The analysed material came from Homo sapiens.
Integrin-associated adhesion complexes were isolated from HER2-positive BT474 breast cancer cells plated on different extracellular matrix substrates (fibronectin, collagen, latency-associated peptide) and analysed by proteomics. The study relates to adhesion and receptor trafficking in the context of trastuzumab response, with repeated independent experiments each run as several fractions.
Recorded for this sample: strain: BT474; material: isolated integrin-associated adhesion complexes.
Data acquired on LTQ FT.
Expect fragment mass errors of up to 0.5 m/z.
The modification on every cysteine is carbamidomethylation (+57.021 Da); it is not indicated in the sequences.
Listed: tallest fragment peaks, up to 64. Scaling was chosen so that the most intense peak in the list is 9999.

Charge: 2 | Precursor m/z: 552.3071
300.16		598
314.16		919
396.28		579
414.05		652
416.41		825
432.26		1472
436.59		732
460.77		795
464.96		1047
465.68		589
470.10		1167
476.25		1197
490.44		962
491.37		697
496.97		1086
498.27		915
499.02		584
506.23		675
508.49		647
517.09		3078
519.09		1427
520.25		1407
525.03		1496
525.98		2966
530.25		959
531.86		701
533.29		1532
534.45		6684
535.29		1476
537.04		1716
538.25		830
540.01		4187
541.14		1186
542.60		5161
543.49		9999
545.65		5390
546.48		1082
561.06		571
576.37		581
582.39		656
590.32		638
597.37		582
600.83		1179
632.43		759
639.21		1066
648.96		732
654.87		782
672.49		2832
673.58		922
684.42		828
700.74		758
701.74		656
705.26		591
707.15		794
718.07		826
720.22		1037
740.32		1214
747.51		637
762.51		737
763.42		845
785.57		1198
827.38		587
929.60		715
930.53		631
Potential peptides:
  SSPSP(+15.99)SLK(+15.99)LR: 0.40
  SSP(+15.99)SPSLK(+15.99)LR: 0.25
  SSGSLLNNAIK: 0.15
  something unlisted: 0.20
Interpreted peaks for the first candidate:
| m/z | ion |
|---|---|
| 432.26 | y3 |
| 545.65 | y4 |
| 632.43 | y5 |
| 672.49 | b7 |
| 543.49 | precursor-H2O^2 |
| 546.48 | y4 iso1 |
| 673.58 | b7 iso1 |